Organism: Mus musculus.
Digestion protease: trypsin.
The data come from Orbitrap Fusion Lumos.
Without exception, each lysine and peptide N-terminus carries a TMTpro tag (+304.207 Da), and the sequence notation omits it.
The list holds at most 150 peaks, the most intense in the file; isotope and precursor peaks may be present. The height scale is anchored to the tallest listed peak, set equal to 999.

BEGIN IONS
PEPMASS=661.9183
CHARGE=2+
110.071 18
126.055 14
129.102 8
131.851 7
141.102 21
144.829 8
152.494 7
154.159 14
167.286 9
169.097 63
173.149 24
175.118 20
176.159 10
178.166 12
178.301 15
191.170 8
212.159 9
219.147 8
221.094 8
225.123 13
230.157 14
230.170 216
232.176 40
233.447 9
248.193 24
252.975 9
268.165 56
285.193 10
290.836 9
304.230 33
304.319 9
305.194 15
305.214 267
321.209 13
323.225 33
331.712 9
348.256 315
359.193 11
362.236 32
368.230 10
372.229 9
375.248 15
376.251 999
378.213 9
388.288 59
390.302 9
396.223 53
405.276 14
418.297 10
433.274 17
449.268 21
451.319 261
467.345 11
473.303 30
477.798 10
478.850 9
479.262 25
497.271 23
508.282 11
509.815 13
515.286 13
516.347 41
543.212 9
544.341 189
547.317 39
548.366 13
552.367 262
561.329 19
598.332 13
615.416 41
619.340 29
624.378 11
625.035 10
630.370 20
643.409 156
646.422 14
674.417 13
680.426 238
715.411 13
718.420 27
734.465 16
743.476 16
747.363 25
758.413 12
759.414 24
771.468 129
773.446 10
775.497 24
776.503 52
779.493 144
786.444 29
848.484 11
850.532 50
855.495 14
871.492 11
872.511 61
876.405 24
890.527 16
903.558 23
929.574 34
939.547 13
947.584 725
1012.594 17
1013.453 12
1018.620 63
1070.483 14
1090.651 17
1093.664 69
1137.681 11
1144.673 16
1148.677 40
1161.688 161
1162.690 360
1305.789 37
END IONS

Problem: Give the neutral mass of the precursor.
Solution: Neutral mass: 1321.822 Da; formula: (m/z − 1.00728) × 2.

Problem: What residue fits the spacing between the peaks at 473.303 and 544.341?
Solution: The gap comes to 71.038. The residue that fits is alanine (A), residue mass 71.037.

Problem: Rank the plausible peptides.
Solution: APAVQTK, 0.99

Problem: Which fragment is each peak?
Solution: 451.319 = y1, 552.367 = y2, 680.426 = y3, 779.493 = y4, 850.532 = y5, 947.584 = y6, 376.251 = b1, 473.303 = b2, 544.341 = b3, 643.409 = b4, 771.468 = b5, 872.511 = b6, 929.574 = y6-H2O, 855.495 = b6-NH3, 348.256 = a1, 516.347 = a3, 615.416 = a4, 743.476 = a5, 141.102 = int(PA-CO), 169.097 = int(PA), 268.165 = int(PAV), 396.223 = int(PAVQ), 497.271 = int(PAVQT), 305.214 = tag ion

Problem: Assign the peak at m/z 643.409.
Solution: m/z 643.409 is due to b4, that is, the first 4 residues (APAV), charge 1+.